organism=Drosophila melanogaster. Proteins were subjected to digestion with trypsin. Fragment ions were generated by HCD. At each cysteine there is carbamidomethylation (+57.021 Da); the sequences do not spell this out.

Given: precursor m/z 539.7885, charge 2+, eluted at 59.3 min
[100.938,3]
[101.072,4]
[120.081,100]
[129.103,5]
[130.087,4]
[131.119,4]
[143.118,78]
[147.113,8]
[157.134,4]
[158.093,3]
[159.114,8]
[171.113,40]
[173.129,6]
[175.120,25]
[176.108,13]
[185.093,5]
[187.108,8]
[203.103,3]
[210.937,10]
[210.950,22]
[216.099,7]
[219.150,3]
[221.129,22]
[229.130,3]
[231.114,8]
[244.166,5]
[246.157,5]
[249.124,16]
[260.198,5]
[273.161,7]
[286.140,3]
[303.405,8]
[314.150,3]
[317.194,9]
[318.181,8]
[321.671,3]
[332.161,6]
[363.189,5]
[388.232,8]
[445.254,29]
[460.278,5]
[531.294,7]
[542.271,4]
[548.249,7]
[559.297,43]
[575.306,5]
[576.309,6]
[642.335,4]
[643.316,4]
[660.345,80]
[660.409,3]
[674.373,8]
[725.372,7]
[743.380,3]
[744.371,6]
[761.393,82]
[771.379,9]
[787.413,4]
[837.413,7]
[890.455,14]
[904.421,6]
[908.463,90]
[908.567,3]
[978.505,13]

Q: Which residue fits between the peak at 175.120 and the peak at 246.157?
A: Observed 71.037, residue mass 71.037, matched to alanine (A).

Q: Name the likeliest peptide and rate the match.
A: AVFTTNGAAAR [very high]

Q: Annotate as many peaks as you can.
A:
| m/z | ion |
|---|---|
| 120.081 | Imm-F |
| 143.118 | a2 |
| 158.093 | y1-NH3 |
| 171.113 | b2 |
| 175.120 | y1 |
| 185.093 | internal TT-H2O |
| 203.103 | internal TT |
| 216.099 | internal TN |
| 221.129 | internal FT-CO |
| 229.130 | y2-NH3 |
| 231.114 | internal FT-H2O |
| 246.157 | y2 |
| 249.124 | internal FT |
| 317.194 | y3 |
| 318.181 | b3 |
| 321.671 | y7-H2O++ |
| 388.232 | y4 |
| 445.254 | y5 |
| 542.271 | y6-NH3 |
| 559.297 | y6 |
| 642.335 | y7-H2O |
| 643.316 | y7-NH3 |
| 660.345 | y7 |
| 743.380 | y8-H2O |
| 744.371 | b8-H2O |
| 761.393 | y8 |
| 890.455 | y9-H2O |
| 908.463 | y9 |

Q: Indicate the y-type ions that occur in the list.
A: y1, y2, y3, y4, y5, y6, y7, y8 and y9.

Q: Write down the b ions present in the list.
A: b2 and b3.

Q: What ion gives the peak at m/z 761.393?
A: It is y8 at m/z 761.393: the last 8 residues (TTNGAAAR), charge 1+.

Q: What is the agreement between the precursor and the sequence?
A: theoretical_mz=539.7856; error=+5.3 ppm.